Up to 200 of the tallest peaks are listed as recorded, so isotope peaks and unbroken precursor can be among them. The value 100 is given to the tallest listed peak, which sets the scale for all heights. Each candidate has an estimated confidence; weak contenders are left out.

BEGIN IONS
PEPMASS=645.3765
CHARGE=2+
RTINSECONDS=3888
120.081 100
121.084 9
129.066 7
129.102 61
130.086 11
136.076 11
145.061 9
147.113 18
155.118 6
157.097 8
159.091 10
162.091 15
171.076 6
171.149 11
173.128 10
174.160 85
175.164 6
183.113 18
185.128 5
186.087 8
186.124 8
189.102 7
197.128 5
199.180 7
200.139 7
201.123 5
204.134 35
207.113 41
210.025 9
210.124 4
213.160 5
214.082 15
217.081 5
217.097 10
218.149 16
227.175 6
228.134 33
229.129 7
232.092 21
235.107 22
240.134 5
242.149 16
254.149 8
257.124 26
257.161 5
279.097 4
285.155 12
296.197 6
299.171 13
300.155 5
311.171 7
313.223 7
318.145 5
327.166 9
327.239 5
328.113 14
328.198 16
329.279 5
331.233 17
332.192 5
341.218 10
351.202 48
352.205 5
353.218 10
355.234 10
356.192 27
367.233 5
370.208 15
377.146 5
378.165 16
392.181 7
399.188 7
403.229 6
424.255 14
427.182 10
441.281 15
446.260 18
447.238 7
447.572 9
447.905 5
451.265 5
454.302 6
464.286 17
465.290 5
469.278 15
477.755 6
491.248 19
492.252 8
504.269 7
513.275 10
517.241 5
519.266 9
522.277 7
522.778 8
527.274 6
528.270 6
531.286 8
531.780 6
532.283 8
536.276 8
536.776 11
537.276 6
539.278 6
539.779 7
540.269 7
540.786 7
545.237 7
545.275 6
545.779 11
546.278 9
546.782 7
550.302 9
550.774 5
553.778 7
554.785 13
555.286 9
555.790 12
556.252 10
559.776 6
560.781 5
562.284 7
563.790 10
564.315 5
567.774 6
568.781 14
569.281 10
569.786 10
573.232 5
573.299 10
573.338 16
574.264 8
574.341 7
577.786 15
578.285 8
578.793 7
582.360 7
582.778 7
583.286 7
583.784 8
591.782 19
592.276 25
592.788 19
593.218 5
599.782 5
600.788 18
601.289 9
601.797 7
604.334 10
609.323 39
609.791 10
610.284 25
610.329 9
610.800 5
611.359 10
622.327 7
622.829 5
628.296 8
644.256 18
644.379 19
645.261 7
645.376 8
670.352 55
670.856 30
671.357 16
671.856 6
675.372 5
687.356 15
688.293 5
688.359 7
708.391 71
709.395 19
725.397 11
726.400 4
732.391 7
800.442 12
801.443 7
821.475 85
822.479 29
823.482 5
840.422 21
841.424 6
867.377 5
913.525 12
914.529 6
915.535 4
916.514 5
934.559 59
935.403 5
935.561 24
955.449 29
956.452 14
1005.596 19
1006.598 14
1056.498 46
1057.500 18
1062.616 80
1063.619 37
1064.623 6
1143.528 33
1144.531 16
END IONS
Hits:
* GAVGALIVYDIAK (prob. 0.99)
Modified residues: none | Precursor error: -0.5 ppm | Share of listed intensity explained: 34% | Cleavages seen: 11 of 12 | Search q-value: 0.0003 | Protein match: Rab family GTPase (YPT31, A0A1D8PTI2) | Location: 87-99 | Taxon: Candida albicans | Measured neutral mass: 1288.738 Da
Annotation: y1 (147.113), y2 (218.149), y3 (331.233), y4 (446.260), y5 (609.323), y6 (708.391), y7 (821.475), y8 (934.559), y9 (1005.596), y10 (1062.616), b2 (129.066), b3 (228.134), b4 (285.155), b5 (356.192), b6 (469.278), b7 (582.360), y1-H2O (129.102), y1-NH3 (130.086), y2-NH3 (201.123), y3-H2O (313.223), b3-H2O (210.124), b6-H2O (451.265), a3 (200.139), a4 (257.161), a5 (328.198), a6 (441.281), precursor²⁺ (645.376), int GAL (242.149), int AVGA (299.171), int DIA (300.155), int VGAL (341.218), int GALI (355.234), int VYD (378.165), int YDI (392.181), int IVYD (491.248), immonium Y (136.076), int IVYD iso1 (492.252), y5 iso1 (610.329), y6 iso1 (709.395), y7 iso1 (822.479), y7 iso2 (823.482), y8 iso1 (935.561), y9 iso1 (1006.598), y10 iso1 (1063.619), y10 iso2 (1064.623)

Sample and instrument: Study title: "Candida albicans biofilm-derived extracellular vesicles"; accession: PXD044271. Derived from Candida albicans. Experimental condition: strain: SC5314; material: biofilm-derived extracellular vesicles; medium: RPMI 1640 with HEPES; time: 48 h biofilm growth. Protease used: trypsin. Instrument = Q Exactive HF.